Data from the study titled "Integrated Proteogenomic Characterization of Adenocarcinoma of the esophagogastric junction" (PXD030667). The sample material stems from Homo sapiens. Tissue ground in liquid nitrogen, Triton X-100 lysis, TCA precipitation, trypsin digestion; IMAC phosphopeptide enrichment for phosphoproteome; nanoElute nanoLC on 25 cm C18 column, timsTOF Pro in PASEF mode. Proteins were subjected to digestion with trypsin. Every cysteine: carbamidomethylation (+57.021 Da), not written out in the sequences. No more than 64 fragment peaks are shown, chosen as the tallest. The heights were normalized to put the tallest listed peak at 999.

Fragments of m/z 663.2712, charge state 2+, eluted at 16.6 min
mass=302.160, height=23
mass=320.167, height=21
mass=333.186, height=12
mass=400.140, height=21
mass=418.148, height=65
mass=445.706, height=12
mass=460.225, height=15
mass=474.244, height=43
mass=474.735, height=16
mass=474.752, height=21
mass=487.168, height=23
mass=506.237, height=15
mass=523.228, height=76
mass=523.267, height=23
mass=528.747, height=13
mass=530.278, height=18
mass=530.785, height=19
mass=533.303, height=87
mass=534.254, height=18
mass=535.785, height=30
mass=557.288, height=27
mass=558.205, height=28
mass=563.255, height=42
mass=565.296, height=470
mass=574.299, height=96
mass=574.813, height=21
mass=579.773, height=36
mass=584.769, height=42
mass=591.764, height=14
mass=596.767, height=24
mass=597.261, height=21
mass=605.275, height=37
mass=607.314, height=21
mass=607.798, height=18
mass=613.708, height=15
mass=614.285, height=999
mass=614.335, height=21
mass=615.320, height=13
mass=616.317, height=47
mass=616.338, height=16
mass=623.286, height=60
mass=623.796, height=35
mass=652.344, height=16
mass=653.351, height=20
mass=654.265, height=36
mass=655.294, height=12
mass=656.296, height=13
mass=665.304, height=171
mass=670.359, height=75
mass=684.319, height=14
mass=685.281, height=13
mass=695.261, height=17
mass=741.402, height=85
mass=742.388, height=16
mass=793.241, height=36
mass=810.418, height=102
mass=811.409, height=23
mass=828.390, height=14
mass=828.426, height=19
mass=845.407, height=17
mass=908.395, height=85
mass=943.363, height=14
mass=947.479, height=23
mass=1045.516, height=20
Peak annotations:
ion	m/z
y3 +ASR	333.19
y5 +SL	533.30
y6 +H	670.36
y7 +A	741.40
y8 +S[+79.9663]	908.40
y9^2 +H	523.23
y10^2 +L	579.77
b3 +S[+79.9663]LH	418.15
b6 +S[+79.9663]AH	793.24
y6-H2O	652.34
y8-H3PO4	810.42
y9-H3PO4	947.48
y9-H3PO4^2	474.24
y10-H3PO4^2	530.79
b3-H3PO4	320.17
b3-H2O	400.14
b4-H3PO4	487.17
b5-H3PO4	558.21
b6-H3PO4	695.26
precursor-H3PO4^2	614.29
precursor-H2O^2	654.27
Candidate: S[+79.9663]LHS[+79.9663]AHSLASR
Certainty: secure
PTMs: phosphorylation on S1 and phosphorylation on S4
Chemical formula: C48H82N18O22P2
Mass error: -3.6 ppm
Share of listed intensity explained: 54%
Protein match: Protein transport protein Sec16A (SEC16A, O15027)
Protein positions: 1356-1366
Neutral mass: 1324.528 Da
Stretches of unproven order: S7-L8, A9-R11